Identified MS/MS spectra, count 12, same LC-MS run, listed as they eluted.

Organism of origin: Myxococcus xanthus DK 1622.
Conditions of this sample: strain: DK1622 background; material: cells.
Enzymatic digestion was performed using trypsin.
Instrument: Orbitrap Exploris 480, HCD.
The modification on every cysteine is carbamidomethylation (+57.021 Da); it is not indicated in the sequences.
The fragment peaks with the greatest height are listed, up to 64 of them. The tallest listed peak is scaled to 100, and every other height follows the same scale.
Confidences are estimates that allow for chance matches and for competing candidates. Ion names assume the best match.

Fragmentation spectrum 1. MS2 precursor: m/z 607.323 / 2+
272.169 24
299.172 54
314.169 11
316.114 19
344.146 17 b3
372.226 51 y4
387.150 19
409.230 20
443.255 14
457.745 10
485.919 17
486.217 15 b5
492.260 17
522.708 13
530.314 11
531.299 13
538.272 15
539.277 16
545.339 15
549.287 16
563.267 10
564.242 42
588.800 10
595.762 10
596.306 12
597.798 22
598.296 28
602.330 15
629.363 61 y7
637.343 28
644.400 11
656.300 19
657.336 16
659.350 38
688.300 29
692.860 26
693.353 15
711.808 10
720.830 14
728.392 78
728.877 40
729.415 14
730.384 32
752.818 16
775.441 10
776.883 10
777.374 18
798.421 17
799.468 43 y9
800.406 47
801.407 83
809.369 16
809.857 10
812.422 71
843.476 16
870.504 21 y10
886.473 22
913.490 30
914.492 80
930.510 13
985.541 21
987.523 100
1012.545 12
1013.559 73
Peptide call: VDEAAVSVAPGAK 90%
Calculated mass: 1212.6350 Da; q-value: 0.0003; Source protein: Zinc finger/thioredoxin putative domain-containing protein (MXAN_5813, Q1D073); Protein positions: 737-749
Probable second peptide in the scan: AQVLYVEHPR [z=2] - b3 299.172, y3 409.230, y4 538.272, y5 637.343, y6 800.406, y7 913.490

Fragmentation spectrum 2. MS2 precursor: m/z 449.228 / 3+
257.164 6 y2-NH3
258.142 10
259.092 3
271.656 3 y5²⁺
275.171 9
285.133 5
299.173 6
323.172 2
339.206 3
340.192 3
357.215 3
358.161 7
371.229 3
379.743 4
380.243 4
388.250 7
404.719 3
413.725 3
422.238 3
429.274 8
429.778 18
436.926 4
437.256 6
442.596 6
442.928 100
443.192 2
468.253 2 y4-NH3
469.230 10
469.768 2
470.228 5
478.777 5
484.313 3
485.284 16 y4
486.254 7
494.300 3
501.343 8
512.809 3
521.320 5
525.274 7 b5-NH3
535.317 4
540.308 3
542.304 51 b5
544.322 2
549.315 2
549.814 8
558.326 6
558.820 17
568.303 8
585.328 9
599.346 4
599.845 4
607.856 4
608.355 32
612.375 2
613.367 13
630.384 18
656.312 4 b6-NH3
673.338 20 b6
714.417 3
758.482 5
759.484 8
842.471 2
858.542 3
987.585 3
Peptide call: AKIDNMMGPNVR 90%
Calculated mass: 1344.6642 Da; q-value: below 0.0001; Source protein: Uncharacterized protein (MXAN_2434, Q1D9L9); Protein positions: 2-13
Probable second peptide in the scan: KVEEVKELLQK [z=3] - y2 275.171, b3 357.215, b4 486.254, y4 501.343, b5 585.328, y5 630.384, y6 758.482

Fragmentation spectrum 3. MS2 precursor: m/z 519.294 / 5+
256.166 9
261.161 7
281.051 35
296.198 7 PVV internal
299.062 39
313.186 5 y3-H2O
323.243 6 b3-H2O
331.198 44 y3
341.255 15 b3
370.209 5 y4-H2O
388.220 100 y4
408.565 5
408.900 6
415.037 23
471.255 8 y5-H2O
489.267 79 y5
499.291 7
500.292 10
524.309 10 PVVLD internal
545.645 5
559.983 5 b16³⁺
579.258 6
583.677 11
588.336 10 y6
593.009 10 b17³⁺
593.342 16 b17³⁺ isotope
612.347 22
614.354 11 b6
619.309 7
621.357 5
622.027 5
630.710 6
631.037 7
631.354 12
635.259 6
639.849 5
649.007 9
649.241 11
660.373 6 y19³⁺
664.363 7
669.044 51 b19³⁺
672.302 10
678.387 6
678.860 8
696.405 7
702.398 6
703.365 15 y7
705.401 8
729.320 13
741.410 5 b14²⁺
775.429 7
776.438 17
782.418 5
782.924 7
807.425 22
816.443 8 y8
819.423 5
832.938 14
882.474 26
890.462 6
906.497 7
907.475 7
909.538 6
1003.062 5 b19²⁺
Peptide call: LKVTGDLTMHGVTKPVVLDVTGPSK 90%
Calculated mass: 2591.4357 Da; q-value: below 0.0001; Source protein: YceI-like family protein (MXAN_5877, Q1D009); Protein positions: 117-141

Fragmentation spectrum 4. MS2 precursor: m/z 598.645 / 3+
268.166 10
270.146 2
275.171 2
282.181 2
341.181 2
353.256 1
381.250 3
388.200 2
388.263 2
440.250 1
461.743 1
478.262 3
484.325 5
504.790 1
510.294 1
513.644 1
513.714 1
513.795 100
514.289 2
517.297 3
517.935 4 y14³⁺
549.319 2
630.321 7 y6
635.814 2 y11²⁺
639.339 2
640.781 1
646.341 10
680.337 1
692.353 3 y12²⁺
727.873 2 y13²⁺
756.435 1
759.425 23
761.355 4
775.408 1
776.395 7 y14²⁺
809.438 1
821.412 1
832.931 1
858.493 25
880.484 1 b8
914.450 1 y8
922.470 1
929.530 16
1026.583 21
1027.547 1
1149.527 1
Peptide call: ELPALVEQHFPATDAR 90%
Calculated mass: 1792.9108 Da; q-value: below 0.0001; Source protein: S-formylglutathione hydrolase (fghA, Q1CWL7); Protein positions: 125-140

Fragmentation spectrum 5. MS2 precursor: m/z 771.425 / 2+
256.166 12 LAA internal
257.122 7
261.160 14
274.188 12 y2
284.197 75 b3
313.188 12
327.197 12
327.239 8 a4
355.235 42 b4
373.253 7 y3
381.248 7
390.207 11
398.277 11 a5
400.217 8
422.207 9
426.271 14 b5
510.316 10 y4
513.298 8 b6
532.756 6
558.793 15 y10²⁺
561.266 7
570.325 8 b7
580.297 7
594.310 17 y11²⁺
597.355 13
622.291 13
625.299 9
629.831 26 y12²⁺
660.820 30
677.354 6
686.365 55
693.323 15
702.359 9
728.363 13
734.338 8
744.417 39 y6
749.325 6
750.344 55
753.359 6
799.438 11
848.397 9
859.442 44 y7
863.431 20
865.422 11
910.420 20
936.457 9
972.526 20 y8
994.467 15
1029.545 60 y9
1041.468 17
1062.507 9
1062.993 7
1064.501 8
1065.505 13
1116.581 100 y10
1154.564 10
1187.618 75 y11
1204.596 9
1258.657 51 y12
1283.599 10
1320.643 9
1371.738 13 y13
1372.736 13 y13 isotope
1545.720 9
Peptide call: AVLAASGLDFSHVVR 99%
Calculated mass: 1540.8362 Da; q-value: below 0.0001
Probable second peptide in the scan: LAGGFQQYAQGQAMLGAAEGM[Oxidation]AK [z=3] - y4 422.207, y6 622.291, y7 693.323, b7 702.359, y8 750.344, y9 863.431, b8 865.422, b9 936.457, y10 994.467, y11 1065.505

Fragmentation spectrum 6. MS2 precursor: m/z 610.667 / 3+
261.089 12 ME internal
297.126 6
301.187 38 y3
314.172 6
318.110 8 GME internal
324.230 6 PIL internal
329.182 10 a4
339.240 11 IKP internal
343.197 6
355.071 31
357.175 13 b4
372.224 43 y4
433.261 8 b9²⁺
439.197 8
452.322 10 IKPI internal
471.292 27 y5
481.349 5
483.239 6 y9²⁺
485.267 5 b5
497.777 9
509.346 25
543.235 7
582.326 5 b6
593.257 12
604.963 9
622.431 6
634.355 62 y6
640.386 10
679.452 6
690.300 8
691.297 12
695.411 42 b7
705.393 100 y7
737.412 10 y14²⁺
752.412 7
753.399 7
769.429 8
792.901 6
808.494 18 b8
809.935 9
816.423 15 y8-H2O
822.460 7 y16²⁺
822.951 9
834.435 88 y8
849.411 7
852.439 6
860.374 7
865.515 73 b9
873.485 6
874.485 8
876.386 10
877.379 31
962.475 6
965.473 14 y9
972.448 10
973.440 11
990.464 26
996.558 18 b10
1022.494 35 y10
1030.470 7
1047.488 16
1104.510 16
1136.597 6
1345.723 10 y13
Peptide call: DAGIKPILGMEAYVAGPK 99%
Calculated mass: 1828.9757 Da; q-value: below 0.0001; Source protein: DNA polymerase III subunit alpha (dnaE, Q1D042); Protein positions: 56-73

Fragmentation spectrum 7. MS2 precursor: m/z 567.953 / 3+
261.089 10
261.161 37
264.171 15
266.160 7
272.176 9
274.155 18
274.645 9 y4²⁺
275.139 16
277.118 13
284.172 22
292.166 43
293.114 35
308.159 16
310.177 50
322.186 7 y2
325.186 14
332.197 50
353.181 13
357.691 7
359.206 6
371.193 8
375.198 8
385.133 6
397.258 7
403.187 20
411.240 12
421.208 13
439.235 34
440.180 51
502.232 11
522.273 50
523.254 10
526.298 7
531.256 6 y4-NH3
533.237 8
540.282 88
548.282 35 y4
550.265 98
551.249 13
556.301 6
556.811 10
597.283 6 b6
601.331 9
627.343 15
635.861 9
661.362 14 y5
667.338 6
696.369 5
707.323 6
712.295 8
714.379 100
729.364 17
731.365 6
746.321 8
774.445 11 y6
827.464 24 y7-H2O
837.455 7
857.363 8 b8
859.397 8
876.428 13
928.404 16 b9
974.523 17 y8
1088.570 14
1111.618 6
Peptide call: AAHSVMMEAILPEFR 90%
Calculated mass: 1700.8378 Da; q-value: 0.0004; Source protein: Non-ribosomal peptide synthase/polyketide synthase (MXAN_4299, Q1D4E9); Protein positions: 1872-1886
Probable second peptide in the scan: LQEMLNFISTEIHK [z=3] - y2 284.172, b3 371.193, y3 397.258, b4 502.232, y4 526.298, y5 627.343, y6 714.379, b6 729.364, b7 876.428, y9 1088.570

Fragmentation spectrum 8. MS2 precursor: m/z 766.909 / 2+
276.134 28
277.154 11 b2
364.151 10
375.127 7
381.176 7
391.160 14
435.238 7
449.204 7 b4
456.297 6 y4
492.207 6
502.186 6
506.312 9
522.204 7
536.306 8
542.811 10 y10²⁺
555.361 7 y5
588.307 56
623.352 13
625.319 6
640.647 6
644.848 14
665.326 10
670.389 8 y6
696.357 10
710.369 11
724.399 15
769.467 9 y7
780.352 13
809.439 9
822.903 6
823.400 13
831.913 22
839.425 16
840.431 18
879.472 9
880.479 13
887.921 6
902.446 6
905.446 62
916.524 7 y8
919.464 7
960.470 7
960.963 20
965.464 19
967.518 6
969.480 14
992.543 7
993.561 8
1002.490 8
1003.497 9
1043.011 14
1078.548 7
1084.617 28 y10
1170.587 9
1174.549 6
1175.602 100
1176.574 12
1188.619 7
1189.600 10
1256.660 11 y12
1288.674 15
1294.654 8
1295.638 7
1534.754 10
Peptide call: YLGDPAFVDVPLAR 90%
Calculated mass: 1531.8035 Da; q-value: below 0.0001; Source protein: Glutathione hydrolase proenzyme (ggt, Q1DCI3); Protein positions: 342-355
Probable second peptide in the scan: AILAHPEFIEGDYDTSFLTR [z=3] - b5 506.312, y5 623.352, y6 724.399, y7 839.425, b8 879.472, y8 1002.490

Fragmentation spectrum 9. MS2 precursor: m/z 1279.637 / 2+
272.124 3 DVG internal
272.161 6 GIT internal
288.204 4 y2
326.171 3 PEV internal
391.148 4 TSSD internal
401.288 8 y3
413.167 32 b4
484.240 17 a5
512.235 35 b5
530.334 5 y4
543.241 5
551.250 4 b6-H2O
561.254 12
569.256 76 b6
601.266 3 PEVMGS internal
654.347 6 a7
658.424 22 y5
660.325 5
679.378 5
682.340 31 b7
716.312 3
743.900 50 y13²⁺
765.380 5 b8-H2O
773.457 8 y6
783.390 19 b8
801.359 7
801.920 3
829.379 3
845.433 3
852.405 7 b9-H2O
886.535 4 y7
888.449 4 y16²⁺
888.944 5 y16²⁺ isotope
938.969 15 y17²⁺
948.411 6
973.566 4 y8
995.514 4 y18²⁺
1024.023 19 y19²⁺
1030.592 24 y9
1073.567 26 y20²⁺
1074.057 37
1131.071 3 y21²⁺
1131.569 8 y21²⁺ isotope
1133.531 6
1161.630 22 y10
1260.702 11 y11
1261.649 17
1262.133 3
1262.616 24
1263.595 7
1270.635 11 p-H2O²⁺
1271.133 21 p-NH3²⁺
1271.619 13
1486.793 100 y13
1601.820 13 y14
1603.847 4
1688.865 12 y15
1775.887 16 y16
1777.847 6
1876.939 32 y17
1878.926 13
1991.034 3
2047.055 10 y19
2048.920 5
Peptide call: [Gln->pyro-Glu]-QSVDVGITSSDPEVMGSLDKELIR 99%
Calculated mass: 2557.2581 Da; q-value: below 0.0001; Source protein: FHA domain/TonB domain protein (MXAN_4867, Q1D2U8); Protein positions: 527-550

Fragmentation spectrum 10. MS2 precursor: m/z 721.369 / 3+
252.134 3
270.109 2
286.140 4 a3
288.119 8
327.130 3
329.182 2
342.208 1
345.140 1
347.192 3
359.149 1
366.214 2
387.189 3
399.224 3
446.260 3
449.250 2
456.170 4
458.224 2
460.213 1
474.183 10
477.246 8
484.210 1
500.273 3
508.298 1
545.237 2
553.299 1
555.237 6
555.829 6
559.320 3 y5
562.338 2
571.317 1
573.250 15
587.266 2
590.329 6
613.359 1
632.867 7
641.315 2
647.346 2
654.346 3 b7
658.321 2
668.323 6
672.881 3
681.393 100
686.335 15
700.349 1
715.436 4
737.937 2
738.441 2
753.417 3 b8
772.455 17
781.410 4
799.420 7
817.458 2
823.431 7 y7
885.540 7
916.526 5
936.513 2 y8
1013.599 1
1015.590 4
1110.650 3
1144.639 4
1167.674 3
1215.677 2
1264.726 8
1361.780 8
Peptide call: TPDAVAVVAEDGTLTYAELAR 90%
Calculated mass: 2161.0903 Da; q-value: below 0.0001; Source protein: Non-ribosomal peptide synthase (MXAN_4532, Q1D3S3); Protein positions: 1186-1206
Probable second peptide in the scan: DATGEVIIPPGPQLGGLVVEAK [z=3] - b3 288.119, b4 345.140, y3 347.192, y4 446.260, b5 474.183, b6 573.250, b7 686.335, y7 715.436, y8 772.455, b8 799.420, y9 885.540, y10 1013.599, y11 1110.650, y12 1167.674, y13 1264.726, y14 1361.780

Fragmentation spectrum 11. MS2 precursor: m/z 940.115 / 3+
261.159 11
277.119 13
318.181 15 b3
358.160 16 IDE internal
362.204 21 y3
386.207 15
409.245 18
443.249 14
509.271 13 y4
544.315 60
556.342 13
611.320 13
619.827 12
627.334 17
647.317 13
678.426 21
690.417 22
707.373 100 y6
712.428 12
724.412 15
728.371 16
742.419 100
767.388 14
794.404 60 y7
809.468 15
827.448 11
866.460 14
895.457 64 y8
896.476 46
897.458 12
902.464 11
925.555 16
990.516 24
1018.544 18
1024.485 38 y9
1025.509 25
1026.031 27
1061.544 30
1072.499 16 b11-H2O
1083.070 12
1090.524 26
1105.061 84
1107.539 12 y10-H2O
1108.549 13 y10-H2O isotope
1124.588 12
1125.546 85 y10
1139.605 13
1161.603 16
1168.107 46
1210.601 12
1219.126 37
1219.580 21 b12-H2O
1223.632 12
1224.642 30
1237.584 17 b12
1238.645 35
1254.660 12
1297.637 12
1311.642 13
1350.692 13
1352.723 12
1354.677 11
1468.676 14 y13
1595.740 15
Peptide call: GLFEEADGGTLFIDEVTETSPTFQSK 90%
Calculated mass: 2817.3233 Da; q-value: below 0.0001; Source protein: Sigma-54 dependent DNA-binding response regulator Nla19 (nla19, Q1DDD5); Protein positions: 237-262

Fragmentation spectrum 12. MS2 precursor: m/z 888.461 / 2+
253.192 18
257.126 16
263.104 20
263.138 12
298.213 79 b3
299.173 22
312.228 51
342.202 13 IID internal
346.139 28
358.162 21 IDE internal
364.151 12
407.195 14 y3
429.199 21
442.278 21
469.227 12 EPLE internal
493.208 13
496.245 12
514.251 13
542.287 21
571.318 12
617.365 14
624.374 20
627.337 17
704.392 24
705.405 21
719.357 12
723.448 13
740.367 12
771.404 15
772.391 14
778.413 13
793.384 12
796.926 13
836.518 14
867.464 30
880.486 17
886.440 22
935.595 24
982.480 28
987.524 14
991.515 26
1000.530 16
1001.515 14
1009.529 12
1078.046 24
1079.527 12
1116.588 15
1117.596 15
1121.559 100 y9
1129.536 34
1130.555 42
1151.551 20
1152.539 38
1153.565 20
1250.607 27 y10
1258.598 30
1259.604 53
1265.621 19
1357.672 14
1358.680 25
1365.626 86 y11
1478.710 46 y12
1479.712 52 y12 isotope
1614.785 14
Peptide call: LAIIDEPLEEFVMEK 90%
Calculated mass: 1774.9063 Da; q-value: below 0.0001; Source protein: Carboxyl-terminal protease family protein (MXAN_5808, Q1D078); Protein positions: 846-860